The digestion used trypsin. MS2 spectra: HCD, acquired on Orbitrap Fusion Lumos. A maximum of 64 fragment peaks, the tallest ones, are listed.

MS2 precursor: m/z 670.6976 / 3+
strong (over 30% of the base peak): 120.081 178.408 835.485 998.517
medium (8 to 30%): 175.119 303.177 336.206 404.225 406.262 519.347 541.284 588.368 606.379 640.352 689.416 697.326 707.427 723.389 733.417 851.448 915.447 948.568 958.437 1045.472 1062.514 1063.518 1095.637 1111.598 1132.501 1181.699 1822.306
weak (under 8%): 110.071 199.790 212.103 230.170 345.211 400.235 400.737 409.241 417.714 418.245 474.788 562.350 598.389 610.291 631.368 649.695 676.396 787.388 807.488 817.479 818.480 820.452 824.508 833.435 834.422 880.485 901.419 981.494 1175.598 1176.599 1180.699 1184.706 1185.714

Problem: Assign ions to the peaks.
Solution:
ion	m/z
y1 +R	175.119
y2 +Q	303.177
y3 +T	404.225
y4 +H	541.284
y5 +V	640.352
y6 +M[Oxidation]	787.388
y7 +Q	915.447
y8 +F	1062.514
y9 +L	1175.598
b1 +[TMTpro]-T	406.262
b2 +L	519.347
b3 +S	606.379
b4 +T	707.427
b5 +Q	835.485
b6 +L	948.568
b7 +F	1095.637
y6-CH4SO	723.389
y7-CH4SO	851.448
y8-CH4SO	998.517
y9-CH4SO	1111.598
b3-H2O	588.368
b4-H2O	689.416
b5-H2O	817.479
a5	807.488
Imm-H	110.071
Imm-F	120.081
y8 isotope	1063.518
y9 isotope	1176.599

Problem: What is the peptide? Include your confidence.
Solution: [TMTpro]-TLSTQLFQM[Oxidation]VHTQR
Confidence: 99%